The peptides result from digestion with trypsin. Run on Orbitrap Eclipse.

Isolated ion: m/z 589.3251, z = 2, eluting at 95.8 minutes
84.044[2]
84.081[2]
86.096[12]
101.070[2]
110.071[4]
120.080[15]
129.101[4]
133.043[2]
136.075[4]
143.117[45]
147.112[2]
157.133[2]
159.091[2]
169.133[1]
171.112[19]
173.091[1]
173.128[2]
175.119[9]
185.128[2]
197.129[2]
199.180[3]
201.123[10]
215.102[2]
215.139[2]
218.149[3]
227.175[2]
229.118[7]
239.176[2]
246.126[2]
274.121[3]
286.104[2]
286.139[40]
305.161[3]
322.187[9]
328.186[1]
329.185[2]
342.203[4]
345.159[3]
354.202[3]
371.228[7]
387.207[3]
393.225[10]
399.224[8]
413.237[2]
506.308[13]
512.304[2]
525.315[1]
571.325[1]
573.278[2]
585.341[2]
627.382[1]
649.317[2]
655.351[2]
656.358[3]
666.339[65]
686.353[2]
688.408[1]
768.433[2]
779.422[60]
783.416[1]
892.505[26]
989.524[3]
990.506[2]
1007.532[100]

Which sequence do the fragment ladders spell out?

The precursor ion (m/z 589.3251, charge 2+) has a neutral mass of 1176.636 Da.

Starting from water plus a proton (19.018), the y series reads from the C-terminus:
y1 175.119: +156.101 = R
y2 322.187: +147.068 = F
y3 393.225: +71.038 = A
y4 506.308: +113.083 = L/I
y5 666.339: +160.031 = C(+57.02)
y6 779.422: +113.083 = L/I
y7 892.505: +113.083 = L/I
y8 1007.532: +115.027 = D
Intact peptide (MH+) less the final y ion: 170.11 = a gap that could be A + V, or G + L/I

The b-ion series, read from the N-terminus, with a start of 1.007 (one proton):
b2 171.112: +170.105 = a gap that could be A + V, or G + L/I
b3 286.139: +115.027 = D
b4 399.224: +113.085 = L/I
b5 512.304: +113.080 = L/I

Reading, N- to C-terminus: [170.105 Da]DLLC[+57.0215]LAFR (unresolved stretches are given as masses). L stands for leucine or isoleucine, which have the same mass.

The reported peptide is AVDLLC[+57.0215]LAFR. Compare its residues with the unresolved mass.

170.105 = AV (calculated 170.106)
Whole peptide: calculated 1176.633 Da, measured 1176.636.

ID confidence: 0.99
Identified fragments: 86.096 [imm L/I]; 120.080 [imm F]; 133.043 [imm C(cam)]; 143.117 [a2+]; 157.133 [LA-CO internal]; 171.112 [b2+]; 175.119 [y1+]; 185.128 [LA internal]; 199.180 [LL-CO internal]; 201.123 [DL-CO internal]; 215.102 [VD internal]; 227.175 [LL internal]; 229.118 [DL internal]; 246.126 [LC[+57.0215]-CO internal]; 274.121 [LC[+57.0215] internal]; 286.139 [b3+]; 305.161 [y2-NH3+]; 322.187 [y2+]; 328.186 [VDL internal]; 342.203 [DLL internal]; 345.159 [C[+57.0215]LA internal]; 371.228 [a4+]; 387.207 [LLC[+57.0215] internal]; 393.225 [y3+]; 399.224 [b4+]; 506.308 [y4+]; 512.304 [b5+]; 649.317 [y5-NH3+]; 666.339 [y5+]; 779.422 [y6+]; 892.505 [y7+]; 989.524 [y8-H2O+]; 990.506 [y8-NH3+]; 1007.532 [y8+]